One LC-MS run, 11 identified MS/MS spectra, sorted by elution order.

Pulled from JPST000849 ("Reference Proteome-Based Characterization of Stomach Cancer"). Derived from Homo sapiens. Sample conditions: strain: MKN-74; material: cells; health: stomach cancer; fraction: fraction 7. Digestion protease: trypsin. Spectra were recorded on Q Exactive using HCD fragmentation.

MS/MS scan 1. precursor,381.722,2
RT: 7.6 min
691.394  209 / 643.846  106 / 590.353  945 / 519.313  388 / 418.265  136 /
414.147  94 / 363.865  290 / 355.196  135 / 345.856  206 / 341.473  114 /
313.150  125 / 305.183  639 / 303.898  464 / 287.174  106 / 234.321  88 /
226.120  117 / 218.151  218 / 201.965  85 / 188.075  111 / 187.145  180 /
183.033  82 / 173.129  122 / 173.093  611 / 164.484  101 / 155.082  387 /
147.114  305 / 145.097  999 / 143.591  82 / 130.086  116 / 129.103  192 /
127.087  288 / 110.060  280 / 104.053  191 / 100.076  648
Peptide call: ATATISAK (firm, 99%)
Elemental formula: C32H59N9O12 | From protein: WW domain-binding protein 11 (WBP11, Q9Y2W2) | Position in protein: 558-565 | Observed mass: 761.429 Da
What each peak is: y1-H2O (129.103); y1-NH3 (130.086); a2 (145.097); y1 (147.114); b2-H2O (155.082); b2 (173.093); y2 (218.151); b3-H2O (226.120); y3-H2O (287.174); y3 (305.183); y4 (418.265); y5 (519.313); y6 (590.353); y7 (691.394)

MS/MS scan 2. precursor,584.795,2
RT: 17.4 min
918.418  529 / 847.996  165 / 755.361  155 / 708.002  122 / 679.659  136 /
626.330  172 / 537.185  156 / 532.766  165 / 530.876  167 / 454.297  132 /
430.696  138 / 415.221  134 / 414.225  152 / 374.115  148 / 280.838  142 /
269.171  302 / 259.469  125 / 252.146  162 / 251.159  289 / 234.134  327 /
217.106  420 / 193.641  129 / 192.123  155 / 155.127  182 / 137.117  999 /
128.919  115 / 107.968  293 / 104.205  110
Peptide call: NK(+8)YEDEINK(+8) (firm, 99%)
Elemental formula: C37[13C]12H77N9[15N]4O19 | Observed mass: 1167.575 Da
What each peak is: y1-H2O (137.117); y1 (155.127); b2-NH3 (234.134); b2 (251.159); y2-NH3 (252.146); y2 (269.171); b3 (414.225); internal YEDE (537.185); y5 (626.330); y6 (755.361); y7 (918.418)

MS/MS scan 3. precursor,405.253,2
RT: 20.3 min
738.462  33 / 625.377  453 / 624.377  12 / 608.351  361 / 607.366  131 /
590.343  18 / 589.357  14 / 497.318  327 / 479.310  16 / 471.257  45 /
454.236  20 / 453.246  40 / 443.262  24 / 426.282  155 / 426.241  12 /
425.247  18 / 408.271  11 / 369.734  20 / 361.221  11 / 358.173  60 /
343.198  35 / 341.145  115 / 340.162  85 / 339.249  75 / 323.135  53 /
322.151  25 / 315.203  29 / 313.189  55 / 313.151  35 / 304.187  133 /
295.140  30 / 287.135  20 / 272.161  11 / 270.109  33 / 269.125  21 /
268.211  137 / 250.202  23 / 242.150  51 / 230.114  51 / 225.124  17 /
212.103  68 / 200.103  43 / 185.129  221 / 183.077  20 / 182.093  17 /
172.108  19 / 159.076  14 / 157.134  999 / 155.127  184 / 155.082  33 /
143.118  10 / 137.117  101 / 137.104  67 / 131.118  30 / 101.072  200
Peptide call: ALQASALK(+8) (firm, 99%)
Elemental formula: C29[13C]6H64N8[15N]2O11 | From protein: Fructose-bisphosphate aldolase A (ALDOA, P04075) | Position in protein: 305-312 | Observed mass: 808.491 Da
What each peak is: imm. Q (101.072); y1-H2O (137.117); y1 (155.127); a2 (157.134); internal AS (159.076); internal QA-CO (172.108); b2 (185.129); internal QA (200.103); internal ASA-H2O (212.103); internal ASA (230.114); internal LQ (242.150); y2-H2O (250.202); y2 (268.211); internal QAS-H2O (269.125); internal SAL (272.161); internal QAS (287.135); y6-H2O++ (304.187); b3 (313.189); y3 (339.249); internal ASAL (343.198); internal QASA (358.173); y7-NH3++ (361.221); y7++ (369.734); y4-H2O (408.271); y4 (426.282); a5 (443.262); b5-H2O (453.246); b5-NH3 (454.236); b5 (471.257); y5-H2O (479.310); y5 (497.318); y6-H2O (607.366); y6-NH3 (608.351); y6 (625.377); y7 (738.462)

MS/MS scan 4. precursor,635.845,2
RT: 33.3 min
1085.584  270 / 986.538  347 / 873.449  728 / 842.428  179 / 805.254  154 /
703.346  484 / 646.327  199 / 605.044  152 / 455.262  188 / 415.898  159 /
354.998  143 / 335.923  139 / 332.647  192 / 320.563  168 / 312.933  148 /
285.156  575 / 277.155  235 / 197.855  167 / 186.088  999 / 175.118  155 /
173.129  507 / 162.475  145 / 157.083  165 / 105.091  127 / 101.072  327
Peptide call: GQVIGIGAGQQSR (firm, 99%)
Elemental formula: C52H91N19O18 | From protein: Bifunctional purine biosynthesis protein ATIC (ATIC, P31939) | Position in protein: 439-451 | Observed mass: 1269.675 Da
What each peak is: imm. Q (101.072); y1 (175.118); b2 (186.088); b3 (285.156); b5 (455.262); y6 (646.327); y7 (703.346); y9 (873.449); y10 (986.538)

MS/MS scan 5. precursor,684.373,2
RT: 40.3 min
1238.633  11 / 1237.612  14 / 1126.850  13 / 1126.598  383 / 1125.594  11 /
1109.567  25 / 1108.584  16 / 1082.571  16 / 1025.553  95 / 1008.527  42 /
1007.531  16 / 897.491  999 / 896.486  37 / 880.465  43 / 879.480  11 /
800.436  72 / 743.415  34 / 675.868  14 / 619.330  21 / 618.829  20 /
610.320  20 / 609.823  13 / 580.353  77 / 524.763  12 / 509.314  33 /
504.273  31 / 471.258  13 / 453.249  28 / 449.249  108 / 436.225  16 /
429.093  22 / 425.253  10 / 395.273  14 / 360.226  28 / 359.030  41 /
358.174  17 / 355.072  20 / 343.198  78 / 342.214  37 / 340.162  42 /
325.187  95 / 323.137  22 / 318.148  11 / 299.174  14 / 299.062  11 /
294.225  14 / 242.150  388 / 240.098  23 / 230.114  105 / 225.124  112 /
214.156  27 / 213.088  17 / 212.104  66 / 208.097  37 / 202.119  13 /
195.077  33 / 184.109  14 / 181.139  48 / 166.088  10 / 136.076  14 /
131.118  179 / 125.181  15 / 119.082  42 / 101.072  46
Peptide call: IQTQPGYANTLR(+6) (firm, 99%)
Elemental formula: C53[13C]6H96N18O19 | From protein: Solute carrier family 25 member 3 (SLC25A3, Q00325) | Position in protein: 190-201 | Observed mass: 1366.731 Da
What each peak is: imm. Q (101.072); imm. Y (136.076); y1 (181.139); internal QT-CO (202.119); internal QT-H2O (212.104); a2 (214.156); b2-NH3 (225.124); internal QT (230.114); b2 (242.150); y2 (294.225); internal PGY (318.148); b3-H2O (325.187); internal QTQ-H2O (340.162); b3 (343.198); internal QTQ (358.174); y3 (395.273); y8++ (449.249); b4-H2O (453.249); b4 (471.258); y9-H2O++ (504.273); y4 (509.314); y5 (580.353); y11-H2O++ (618.829); y11-H2O++ isotope (619.330); parent-NH3++ (675.868); y6 (743.415); y7 (800.436); y8-H2O (879.480); y8-NH3 (880.465); y8 (897.491); y9-H2O (1007.531); y9-NH3 (1008.527); y9 (1025.553); y10-H2O (1108.584); y10-NH3 (1109.567); y10 (1126.598)

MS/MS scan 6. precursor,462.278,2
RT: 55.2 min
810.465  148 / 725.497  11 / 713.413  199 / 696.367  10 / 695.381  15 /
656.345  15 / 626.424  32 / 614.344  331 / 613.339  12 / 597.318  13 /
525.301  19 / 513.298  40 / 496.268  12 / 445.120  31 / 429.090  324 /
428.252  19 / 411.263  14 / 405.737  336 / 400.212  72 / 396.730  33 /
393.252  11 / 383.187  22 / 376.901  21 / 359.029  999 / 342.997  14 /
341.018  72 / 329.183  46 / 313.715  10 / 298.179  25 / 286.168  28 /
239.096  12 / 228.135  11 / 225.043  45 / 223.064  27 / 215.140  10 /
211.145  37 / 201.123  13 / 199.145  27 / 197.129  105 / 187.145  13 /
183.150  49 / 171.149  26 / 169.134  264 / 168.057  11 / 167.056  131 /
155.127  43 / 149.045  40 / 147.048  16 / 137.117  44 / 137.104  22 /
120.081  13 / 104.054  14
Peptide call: IPVTLNMK(+8) (firm, 99%)
Elemental formula: C35[13C]6H74N8[15N]2O11S | From protein: Acyl-protein thioesterase 2 (LYPLA2, O95372) | Position in protein: 62-69 | Observed mass: 922.541 Da
What each peak is: imm. M (104.054); y1-H2O (137.117); y1 (155.127); a2 (183.150); b2 (211.145); y2 (286.168); internal PVT (298.179); internal TLN (329.183); y3-NH3 (383.187); b4-H2O (393.252); y7-H2O++ (396.730); y3 (400.212); y7++ (405.737); b4 (411.263); internal VTLN (428.252); y4-NH3 (496.268); y4 (513.298); internal PVTLN (525.301); y5-NH3 (597.318); y5 (614.344); internal PVTLNM (656.345); y6 (713.413); y7 (810.465)

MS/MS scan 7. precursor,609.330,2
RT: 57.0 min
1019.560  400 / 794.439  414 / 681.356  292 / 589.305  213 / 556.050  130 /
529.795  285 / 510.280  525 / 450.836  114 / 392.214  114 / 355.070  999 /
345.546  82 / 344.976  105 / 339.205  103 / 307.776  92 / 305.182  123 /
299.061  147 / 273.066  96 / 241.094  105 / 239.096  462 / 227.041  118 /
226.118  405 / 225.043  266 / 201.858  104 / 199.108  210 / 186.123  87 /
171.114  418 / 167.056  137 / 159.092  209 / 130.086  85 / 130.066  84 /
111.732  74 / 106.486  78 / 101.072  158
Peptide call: PTPQLAAFSASK (good, 85%)
Elemental formula: C55H88N14O17 | From protein: Inactive hydroxysteroid dehydrogenase-like protein 1 (HSDL1, Q3SXM5) | Position in protein: 211-222 | Observed mass: 1216.645 Da
What each peak is: imm. Q (101.072); y1-NH3 (130.086); a2 (171.114); b2 (199.108); y3 (305.182); internal PQL (339.205); y4 (392.214); y10++ (510.280); y7 (681.356); y8 (794.439); y10 (1019.560)

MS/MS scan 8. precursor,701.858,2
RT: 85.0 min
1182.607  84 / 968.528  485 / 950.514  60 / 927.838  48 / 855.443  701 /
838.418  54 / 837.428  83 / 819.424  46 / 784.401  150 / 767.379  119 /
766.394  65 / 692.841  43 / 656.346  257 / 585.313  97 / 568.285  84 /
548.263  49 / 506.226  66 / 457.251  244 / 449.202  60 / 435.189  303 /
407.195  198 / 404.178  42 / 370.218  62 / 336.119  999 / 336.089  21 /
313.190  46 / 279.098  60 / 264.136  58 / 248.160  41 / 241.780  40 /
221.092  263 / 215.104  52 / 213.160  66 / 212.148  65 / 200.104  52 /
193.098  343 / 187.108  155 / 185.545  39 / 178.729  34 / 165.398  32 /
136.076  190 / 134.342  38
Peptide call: GYDVIAQAQSGTGK(+8) (firm, 99%)
Elemental formula: C53[13C]6H95N15[15N]2O22 | Observed mass: 1401.701 Da
What each peak is: imm. Y (136.076); internal DV-CO (187.108); a2 (193.098); internal AQ (200.104); y2 (212.148); internal VI (213.160); internal DV (215.104); b2 (221.092); internal YD (279.098); internal IAQ (313.190); b3 (336.119); y4 (370.218); a4 (407.195); b4 (435.189); y5 (457.251); y6-NH3 (568.285); y6 (585.313); y7 (656.346); y8-H2O (766.394); y8-NH3 (767.379); y8 (784.401); y9-H2O (837.428); y9-NH3 (838.418); y9 (855.443); y10-H2O (950.514); y10 (968.528)

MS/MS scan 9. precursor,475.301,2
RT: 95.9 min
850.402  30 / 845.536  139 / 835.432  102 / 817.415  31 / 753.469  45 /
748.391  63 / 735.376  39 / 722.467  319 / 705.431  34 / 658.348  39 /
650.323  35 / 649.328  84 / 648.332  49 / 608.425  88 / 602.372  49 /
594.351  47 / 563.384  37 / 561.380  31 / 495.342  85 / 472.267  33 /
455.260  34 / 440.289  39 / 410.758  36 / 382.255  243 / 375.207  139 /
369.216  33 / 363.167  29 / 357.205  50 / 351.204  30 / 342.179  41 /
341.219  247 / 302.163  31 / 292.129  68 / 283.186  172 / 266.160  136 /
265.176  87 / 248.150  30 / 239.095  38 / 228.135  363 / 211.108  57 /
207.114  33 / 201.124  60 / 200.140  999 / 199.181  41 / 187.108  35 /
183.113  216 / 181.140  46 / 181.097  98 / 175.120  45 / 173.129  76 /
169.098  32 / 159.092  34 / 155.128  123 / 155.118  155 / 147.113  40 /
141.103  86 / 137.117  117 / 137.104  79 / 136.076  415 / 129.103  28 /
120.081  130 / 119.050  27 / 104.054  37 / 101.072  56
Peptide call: NINLIVQK(+8) (firm, 99%)
Elemental formula: C36[13C]6H76N10[15N]2O12 | Observed mass: 948.587 Da
What each peak is: imm. Q (101.072); y1-H2O (137.117); y1 (155.128); a2 (200.140); b2-NH3 (211.108); b2 (228.135); y2-H2O (265.176); y2-NH3 (266.160); y2 (283.186); internal INL (341.219); b3 (342.179); y3 (382.255); internal NLIV (440.289); b4 (455.260); y4 (495.342); y5 (608.425); y6 (722.467)

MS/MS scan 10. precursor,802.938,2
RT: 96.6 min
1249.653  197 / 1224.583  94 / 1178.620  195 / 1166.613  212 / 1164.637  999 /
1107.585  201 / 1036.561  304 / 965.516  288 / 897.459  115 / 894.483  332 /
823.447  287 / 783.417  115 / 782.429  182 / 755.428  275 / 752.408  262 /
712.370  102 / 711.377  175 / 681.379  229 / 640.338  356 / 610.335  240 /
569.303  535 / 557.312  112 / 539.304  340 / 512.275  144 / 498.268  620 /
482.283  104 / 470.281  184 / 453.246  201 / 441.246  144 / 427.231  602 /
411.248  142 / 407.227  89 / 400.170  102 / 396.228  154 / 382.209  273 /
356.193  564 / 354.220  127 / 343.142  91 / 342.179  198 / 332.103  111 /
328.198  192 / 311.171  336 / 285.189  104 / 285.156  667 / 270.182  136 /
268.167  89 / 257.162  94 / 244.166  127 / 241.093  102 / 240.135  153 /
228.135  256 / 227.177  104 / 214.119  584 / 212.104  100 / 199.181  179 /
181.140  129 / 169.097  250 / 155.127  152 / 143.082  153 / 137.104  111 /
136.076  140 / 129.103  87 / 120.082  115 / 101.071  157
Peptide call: AAAAAAAAAAAAAAAGAGAGAK(+8) (firm, 99%)
Elemental formula: C60[13C]6H113N21[15N]2O23 | From protein: Solute carrier family 12 member 2 (SLC12A2, P55011) | Position in protein: 93-114 | Observed mass: 1603.861 Da
What each peak is: b2 (143.082); y1 (155.127); b3 (214.119); a4 (257.162); b4 (285.156); a5 (328.198); y4 (354.220); b5 (356.193); y5 (411.248); b6 (427.231); y6 (482.283); b7 (498.268); y7 (539.304); b8 (569.303); y8 (610.335); b9 (640.338); y9 (681.379); b10 (711.377); y10 (752.408); b11 (782.429); y11 (823.447); y12 (894.483); y13 (965.516); y14 (1036.561); y15 (1107.585); y16 (1178.620); y17 (1249.653)

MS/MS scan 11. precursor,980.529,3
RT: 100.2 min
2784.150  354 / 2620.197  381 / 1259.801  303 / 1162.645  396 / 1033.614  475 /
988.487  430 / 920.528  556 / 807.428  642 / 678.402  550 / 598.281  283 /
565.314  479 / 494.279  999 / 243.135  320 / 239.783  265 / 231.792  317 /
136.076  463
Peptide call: VGAGAPVYMAAVLEYLTAEILELAGNAAR(+6) (good, 90%)
Elemental formula: C126[13C]6H213N33O40S | Observed mass: 2938.565 Da
What each peak is: imm. Y (136.076); internal LE (243.135); y5 (494.279); y6 (565.314); y7 (678.402); y8 (807.428); y9 (920.528); b11 (988.487); y10 (1033.614); y11 (1162.645)